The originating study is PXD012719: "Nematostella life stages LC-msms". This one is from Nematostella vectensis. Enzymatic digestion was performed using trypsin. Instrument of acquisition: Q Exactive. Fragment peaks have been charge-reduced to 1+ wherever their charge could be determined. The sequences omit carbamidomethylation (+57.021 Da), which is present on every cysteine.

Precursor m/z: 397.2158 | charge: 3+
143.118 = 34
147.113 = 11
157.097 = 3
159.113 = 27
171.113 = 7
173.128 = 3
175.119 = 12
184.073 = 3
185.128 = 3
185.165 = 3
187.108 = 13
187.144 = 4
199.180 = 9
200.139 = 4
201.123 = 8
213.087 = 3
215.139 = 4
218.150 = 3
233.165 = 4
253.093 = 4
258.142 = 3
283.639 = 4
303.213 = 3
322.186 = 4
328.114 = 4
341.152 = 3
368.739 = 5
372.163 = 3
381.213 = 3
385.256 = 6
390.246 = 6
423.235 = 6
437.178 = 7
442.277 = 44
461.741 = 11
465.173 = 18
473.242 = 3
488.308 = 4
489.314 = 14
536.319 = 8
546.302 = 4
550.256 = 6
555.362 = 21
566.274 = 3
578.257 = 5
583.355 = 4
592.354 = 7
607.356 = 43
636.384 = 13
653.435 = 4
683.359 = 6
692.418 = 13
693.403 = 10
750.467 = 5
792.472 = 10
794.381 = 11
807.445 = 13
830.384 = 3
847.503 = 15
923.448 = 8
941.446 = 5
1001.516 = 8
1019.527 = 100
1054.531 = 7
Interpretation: GLPDDHIGPIR (0.99)
PTMs: none
Elemental formula: C52H84N16O16
Monoisotopic mass: 1188.6251 Da
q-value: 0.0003
Neutral mass: 1188.626 Da
Order not shown by the fragments: G1-L2, P9-I10
What each peak is: a2+ (143.118), b2+ (171.113), y1+ (175.119), PD internal (213.087), DH internal (253.093), PDD internal (328.114), y3+ (385.256), y4+ (442.277), y8++ (461.741), PDDH internal (465.173), y5+ (555.362), PDDHI internal (578.257), y6+ (692.418), y7+ (807.445), y9-H2O+ (1001.516), y9+ (1019.527)